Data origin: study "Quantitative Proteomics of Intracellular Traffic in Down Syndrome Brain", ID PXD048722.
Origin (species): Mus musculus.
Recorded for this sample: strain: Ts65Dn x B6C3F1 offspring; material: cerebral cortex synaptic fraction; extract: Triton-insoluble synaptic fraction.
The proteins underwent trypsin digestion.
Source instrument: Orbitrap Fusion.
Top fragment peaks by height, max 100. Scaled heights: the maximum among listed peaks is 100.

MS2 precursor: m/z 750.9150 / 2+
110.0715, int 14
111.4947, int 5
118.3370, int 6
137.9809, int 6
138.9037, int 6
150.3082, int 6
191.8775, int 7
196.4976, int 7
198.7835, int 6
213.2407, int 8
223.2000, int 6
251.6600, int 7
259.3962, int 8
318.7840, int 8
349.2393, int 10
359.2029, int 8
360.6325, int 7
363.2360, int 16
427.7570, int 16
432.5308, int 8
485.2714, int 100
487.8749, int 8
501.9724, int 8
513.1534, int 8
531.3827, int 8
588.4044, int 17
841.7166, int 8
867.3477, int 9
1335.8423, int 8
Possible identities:
1. (tmtpro)-IIGHEDLETAV (0.90)
Chemical formula: C60[13C]7H110N14[15N]2O22; Theoretical neutral mass: 1499.8156 Da; Bond coverage: 4 of 10; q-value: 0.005; Organism: Mus musculus; Residues whose order the peaks leave open: I1-I2, H4-E5, L7-V11
Assigned peaks: H immonium = 110.07; b5 2+ = 427.76; b6 2+ = 485.27; b2 = 531.38; b3 = 588.40